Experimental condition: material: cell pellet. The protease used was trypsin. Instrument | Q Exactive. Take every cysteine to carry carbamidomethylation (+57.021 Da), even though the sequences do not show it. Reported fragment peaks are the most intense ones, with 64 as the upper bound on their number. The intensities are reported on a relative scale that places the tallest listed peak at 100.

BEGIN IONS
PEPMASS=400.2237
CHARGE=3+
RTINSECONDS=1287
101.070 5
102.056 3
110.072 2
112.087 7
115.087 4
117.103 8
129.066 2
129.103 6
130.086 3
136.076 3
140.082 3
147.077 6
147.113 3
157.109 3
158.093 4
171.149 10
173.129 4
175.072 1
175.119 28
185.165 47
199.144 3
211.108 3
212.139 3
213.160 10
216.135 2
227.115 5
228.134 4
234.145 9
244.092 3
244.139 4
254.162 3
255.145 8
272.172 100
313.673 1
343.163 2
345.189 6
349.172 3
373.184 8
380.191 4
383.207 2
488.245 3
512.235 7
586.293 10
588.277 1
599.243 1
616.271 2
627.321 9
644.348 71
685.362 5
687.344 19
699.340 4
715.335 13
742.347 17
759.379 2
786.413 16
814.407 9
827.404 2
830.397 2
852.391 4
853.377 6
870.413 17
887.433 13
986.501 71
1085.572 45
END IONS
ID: IVVQDSREPR
ID confidence: near certain, 99%
PTMs: none; Elemental formula: C50H87N17O17; Theoretical neutral mass: 1197.6466 Da; Error: +2.2 ppm; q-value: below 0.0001; Source protein: Small ribosomal subunit protein bS16 (rpsP, A0A0B7GYM5); Observed mass: 1197.649 Da; Order not shown by the fragments: S6-E8
Peak identities: 101.070 -> immonium Q | 102.056 -> immonium E | 112.087 -> immonium R-NH3 | 157.109 -> y1-H2O | 158.093 -> y1-NH3 | 171.149 -> int(VV-CO) | 175.119 -> y1 | 185.165 -> a2 | 199.144 -> int(VV) | 213.160 -> b2 | 228.134 -> int(VQ) | 244.092 -> int(QD) | 244.139 -> int(SR) | 254.162 -> y2-H2O | 255.145 -> y2-NH3 | 272.172 -> y2 | 313.673 -> y5-H2O^2 | 343.163 -> int(VQD) | 373.184 -> int(SRE) | 380.191 -> y6^2 | 383.207 -> y3-H2O | 627.321 -> y5-NH3 | 644.348 -> y5 | 742.347 -> y6-NH3 | 759.379 -> y6 | 870.413 -> y7-NH3 | 887.433 -> y7 | 986.501 -> y8 | 1085.572 -> y9